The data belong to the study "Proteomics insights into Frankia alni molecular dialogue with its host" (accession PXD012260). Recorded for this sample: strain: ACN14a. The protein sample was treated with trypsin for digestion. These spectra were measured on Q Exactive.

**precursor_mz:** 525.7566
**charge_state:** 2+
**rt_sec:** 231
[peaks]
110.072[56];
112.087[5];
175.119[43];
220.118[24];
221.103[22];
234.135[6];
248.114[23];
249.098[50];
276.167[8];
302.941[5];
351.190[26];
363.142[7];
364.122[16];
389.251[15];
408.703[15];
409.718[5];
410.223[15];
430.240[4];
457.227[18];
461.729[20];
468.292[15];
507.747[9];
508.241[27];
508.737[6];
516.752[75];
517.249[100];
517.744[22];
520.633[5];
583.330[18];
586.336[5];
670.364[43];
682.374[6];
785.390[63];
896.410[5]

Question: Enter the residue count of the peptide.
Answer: 9 residues long.

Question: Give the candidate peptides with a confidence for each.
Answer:
- QHDSGHLTR: 99%

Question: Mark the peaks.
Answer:
110.072	imm H
112.087	imm R-NH3
175.119	y1
248.114	b2-H2O
249.098	b2-NH3
276.167	y2
363.142	b3-H2O
364.122	b3-NH3
389.251	y3
461.729	y8++
516.752	precursor-H2O++
517.249	precursor-NH3++
583.330	y5
670.364	y6
785.390	y7

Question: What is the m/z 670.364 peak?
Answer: Identity of m/z 670.364: y6 - the last 6 residues (SGHLTR), charge 1+.